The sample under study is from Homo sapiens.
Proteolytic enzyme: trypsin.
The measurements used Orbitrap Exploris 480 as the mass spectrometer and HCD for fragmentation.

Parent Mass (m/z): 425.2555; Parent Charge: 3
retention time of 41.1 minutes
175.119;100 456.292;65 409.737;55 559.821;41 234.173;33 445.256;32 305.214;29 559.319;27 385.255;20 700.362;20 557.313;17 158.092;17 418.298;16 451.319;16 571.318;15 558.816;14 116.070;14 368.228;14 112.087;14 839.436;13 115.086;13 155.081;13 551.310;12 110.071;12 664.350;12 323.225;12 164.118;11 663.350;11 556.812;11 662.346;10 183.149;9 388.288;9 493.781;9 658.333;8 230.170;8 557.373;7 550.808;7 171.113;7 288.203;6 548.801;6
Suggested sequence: [TMTpro]-LREDAPLR
How sure: 99%
Formula: C49[13C]7H97N15[15N]2O16
Calculated monoisotopic mass: 1272.7475 Da
Mass error: -2.2 ppm
Explained intensity: 56%
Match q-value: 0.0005
Protein: LEM domain-containing protein 2 (LEMD2, Q8NC56)
Protein positions: 68-75
Organism: Homo sapiens
Peak assignments:
ion	m/z
imm R-NH3	112.087
y1-NH3	158.092
y1	175.119
y2	288.203
cleaved tag	305.214
y3-NH3	368.228
y3	385.255
b4 2+	409.737
b1	418.298
b5 2+	445.256
y4	456.292
b6 2+	493.781
b2-NH3	557.373
y5	571.318
y6	700.362
y7-NH3	839.436